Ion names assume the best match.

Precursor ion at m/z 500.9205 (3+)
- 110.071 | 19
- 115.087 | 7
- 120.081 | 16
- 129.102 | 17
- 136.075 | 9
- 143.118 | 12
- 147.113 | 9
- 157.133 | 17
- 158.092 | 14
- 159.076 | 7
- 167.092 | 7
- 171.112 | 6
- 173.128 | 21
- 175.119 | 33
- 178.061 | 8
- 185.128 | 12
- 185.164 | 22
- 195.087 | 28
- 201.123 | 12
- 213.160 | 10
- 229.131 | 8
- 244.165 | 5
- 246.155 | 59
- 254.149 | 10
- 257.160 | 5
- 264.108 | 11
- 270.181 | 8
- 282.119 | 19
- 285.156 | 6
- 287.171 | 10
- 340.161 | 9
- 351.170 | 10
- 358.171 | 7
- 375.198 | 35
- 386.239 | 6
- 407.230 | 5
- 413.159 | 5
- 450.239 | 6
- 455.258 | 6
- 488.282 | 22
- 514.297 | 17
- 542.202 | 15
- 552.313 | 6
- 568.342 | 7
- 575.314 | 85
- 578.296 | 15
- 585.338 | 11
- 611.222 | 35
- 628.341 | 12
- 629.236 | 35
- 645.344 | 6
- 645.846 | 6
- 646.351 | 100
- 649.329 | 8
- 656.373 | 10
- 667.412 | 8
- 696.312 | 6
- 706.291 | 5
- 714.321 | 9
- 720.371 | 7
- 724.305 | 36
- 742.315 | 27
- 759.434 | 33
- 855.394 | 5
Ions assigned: y1 +R = 175.12, y2 +A = 246.16, y3 +E = 375.20, y4 +I = 488.28, y5 +S = 575.31, y6 +A = 646.35, y7 +L = 759.43, b2 +GH = 195.09, b3 +S = 282.12, b4 +M = 413.16, b5 +E = 542.20, b6 +S = 629.24, b7 +I = 742.32, b8 +L = 855.39, y1-NH3 = 158.09, y2-NH3 = 229.13, y3-NH3 = 358.17, y6-H2O = 628.34, b3-H2O = 264.11, b6-H2O = 611.22, b7-H2O = 724.31, a2 = 167.09, a7 = 714.32, LA-CO internal = 157.13, AS internal = 159.08, SI-CO internal = 173.13, LA internal = 185.13, SI internal = 201.12, immonium H = 110.07
Peptide candidates: {"GHSMESILASIEAR": "99%"}
Molecular formula: C62H105N19O22S | Theoretical neutral mass: 1499.7402 Da | Mass error: -0.4 ppm | Matched intensity: 70% | Organism: Phaeodactylum tricornutum | Observed mass: 1499.740 Da

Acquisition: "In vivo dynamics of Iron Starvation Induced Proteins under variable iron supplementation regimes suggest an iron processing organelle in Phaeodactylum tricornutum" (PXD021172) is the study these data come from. The sample analysed here came from Phaeodactylum tricornutum. Sample details: material: cells. Protein digestion was performed with trypsin. Data acquired on Q Exactive Plus.